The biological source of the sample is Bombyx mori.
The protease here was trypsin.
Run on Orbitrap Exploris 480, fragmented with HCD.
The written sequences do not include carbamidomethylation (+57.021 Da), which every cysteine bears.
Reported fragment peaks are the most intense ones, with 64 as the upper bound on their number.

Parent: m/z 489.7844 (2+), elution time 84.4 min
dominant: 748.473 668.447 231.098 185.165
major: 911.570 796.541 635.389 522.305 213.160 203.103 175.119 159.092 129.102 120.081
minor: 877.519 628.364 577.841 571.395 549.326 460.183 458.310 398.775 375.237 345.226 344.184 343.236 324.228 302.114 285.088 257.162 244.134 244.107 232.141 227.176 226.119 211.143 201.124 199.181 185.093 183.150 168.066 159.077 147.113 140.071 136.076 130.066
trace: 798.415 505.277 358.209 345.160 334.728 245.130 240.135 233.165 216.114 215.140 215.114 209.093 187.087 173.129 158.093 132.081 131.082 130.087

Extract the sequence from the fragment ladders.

For precursor m/z 489.7844 and charge 2+: neutral mass 977.554 Da.

y series, read from the C-terminus, beginning at water plus a proton (19.018):
y1 175.119: +156.101 = R
y3 375.237: +200.118 = a gap, perhaps L/I + S, or T + V
y4 522.305: +147.068 = F
y5 635.389: +113.084 = L/I
y6 748.473: +113.084 = L/I
y7 877.519: +129.046 = E
Difference between MH+ and the last y ion: 101.04 = T

Take a proton (1.007) as the start and read the b series from the N-terminus:
b2 231.098: +230.091 = a gap, perhaps E + T, or M + V
b3 344.184: +113.086 = L/I

The steps fix TELLF{200.118}R, where a mass stands for residues that they leave open. Leu and Ile weigh the same, so both are written L.

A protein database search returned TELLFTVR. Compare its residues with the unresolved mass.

TV weighs 200.116, for the gap of 200.118.
Total: 977.555 Da calculated, 977.554 Da from the precursor.

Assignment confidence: 99%
Interpreted peaks: {"120.08": "imm(F)", "158.09": "y1-NH3", "175.12": "y1", "203.10": "a2", "231.10": "b2", "257.16": "y2-NH3", "344.18": "b3", "358.21": "y3-NH3", "375.24": "y3", "505.28": "y4-NH3", "522.31": "y4", "635.39": "y5", "748.47": "y6", "877.52": "y7"}
Further peaks fit a co-eluting peptide: LVTGWDKPIIIGR, 3+, precursor 489.96. Ions: b2 213.16, y2 232.14, y3 345.23, y4 458.31, y5 571.40, y6 668.45, y7 796.54, y8 911.57